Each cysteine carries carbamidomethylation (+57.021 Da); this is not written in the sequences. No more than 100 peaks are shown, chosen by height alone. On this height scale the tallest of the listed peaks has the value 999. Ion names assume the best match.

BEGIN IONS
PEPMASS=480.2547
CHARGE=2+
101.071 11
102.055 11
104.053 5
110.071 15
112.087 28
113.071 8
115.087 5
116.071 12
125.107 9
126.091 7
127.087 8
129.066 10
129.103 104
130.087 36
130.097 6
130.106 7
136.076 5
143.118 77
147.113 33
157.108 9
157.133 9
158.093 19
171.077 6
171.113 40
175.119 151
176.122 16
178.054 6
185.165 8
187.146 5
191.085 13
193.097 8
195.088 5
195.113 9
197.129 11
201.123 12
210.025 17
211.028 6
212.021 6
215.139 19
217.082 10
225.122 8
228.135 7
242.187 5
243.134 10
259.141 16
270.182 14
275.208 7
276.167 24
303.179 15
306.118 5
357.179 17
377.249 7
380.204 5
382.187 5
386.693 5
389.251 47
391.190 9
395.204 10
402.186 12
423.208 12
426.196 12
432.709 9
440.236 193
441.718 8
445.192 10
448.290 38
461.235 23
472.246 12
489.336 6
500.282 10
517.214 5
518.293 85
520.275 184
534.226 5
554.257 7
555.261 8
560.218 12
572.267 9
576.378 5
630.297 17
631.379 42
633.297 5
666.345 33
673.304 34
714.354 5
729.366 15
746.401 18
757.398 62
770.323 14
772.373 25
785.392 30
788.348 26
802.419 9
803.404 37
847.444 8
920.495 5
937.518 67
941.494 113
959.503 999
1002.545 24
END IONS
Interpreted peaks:
m/z 959.503: parent
m/z 440.236: y4
m/z 520.275: b5
m/z 175.119: y1
m/z 143.118: a2
m/z 757.398: a8
m/z 171.113: b2
m/z 673.304: y6-NH3
m/z 785.392: b8
m/z 112.087: R-NH3 immonium
m/z 772.373: y7-NH3
m/z 158.093: y1-NH3
m/z 176.122: y1 iso1
m/z 303.179: y3
m/z 110.071: H immonium
m/z 270.182: b3
m/z 560.218: y5-NH3
m/z 423.208: y4-NH3
m/z 395.204: y7++
m/z 157.108: y1-H2O
m/z 242.187: a3
m/z 386.693: y7-NH3++
m/z 714.354: b7
ID: GLVLDHGAR + a sodium ion in place of a proton (+21.982 Da) (site open)
Est. probability: 0.90

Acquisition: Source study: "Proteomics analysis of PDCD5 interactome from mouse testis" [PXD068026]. The sample was obtained from Mus musculus. Conditions of this sample: material: testis; genotype: wild type; extract: PDCD5 immunoprecipitate. Digested with trypsin. Instrument = Q Exactive Plus. Note that fragments of known charge are reported as if singly charged.